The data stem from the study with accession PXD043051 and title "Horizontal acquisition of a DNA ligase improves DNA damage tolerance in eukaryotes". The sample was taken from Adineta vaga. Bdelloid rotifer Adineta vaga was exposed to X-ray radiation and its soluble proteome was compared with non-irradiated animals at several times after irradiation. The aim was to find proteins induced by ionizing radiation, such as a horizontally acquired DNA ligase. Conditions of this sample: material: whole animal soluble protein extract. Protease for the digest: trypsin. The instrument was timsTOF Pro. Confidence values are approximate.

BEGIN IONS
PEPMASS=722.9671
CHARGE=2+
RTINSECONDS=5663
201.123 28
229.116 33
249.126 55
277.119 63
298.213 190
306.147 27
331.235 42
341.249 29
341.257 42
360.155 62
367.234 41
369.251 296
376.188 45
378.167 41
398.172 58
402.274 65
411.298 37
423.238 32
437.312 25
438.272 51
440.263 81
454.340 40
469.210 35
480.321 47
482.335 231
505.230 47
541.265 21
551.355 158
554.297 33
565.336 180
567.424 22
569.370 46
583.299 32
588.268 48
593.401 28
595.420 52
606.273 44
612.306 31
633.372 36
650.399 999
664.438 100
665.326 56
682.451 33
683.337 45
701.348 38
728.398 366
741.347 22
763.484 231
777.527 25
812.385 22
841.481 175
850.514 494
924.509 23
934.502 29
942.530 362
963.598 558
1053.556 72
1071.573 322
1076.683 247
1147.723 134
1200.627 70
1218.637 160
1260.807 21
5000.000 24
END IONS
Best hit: ALLAILSIPLPAPR
Conf.: high
Chemical formula: C69H121N17O16 | Bond coverage: 8 of 13 | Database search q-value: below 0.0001 | Observed mass: 1443.920 Da | Residues the ladder does not order: A1-L2, P9-L10, P11-R14
Explained peaks:
- 201.12: internal LS
- 298.21: b3
- 341.26: a4
- 369.25: b4
- 411.30: internal LLAI
- 423.24: y4-17
- 440.26: y4
- 454.34: a5
- 482.34: b5
- 567.42: a6
- 595.42: b6
- 633.37: y6-17
- 650.40: y6
- 664.44: b7-18
- 682.45: b7
- 763.48: y7
- 777.53: b8-18
- 850.51: y8
- 963.60: y9
- 1076.68: y10
- 1147.72: y11
- 1260.81: y12
Further peaks fit a co-eluting peptide: DIFETIYYAALK/2 at m/z 723.88, with y3 331.24, b3 376.19, y4 402.27, b4 505.23, y5 565.34, y6 728.40, y7 841.48, y8 942.53, y9 1071.57, y10 1218.64